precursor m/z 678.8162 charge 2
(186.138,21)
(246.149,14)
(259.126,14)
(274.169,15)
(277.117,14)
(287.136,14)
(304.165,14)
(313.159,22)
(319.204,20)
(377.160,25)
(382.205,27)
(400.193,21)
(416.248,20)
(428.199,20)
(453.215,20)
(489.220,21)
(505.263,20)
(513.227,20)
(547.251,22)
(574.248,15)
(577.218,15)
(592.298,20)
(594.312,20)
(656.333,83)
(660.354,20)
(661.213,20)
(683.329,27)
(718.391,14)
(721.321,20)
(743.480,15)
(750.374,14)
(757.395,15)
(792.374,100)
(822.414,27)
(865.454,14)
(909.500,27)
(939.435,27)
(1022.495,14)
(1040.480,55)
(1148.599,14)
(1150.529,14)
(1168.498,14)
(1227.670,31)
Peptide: STQTFAESGEATK 0.99
Formula: C56H89N15O24
Precursor error: -1.9 ppm
Fragment assignments:
mz,ion
792.374,y8
1040.480,y10
939.435,y9
547.251,b5-H2O
319.204,y3
505.263,y5
592.298,y6
1022.495,y10-H2O
1150.529,y11-H2O

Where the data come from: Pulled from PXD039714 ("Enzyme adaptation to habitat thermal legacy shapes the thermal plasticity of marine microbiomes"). Conditions of this sample: organism: marine sediment microbial community; material: marine sediment proteome. Peptides were generated by digestion with trypsin. Measured on TripleTOF 5600.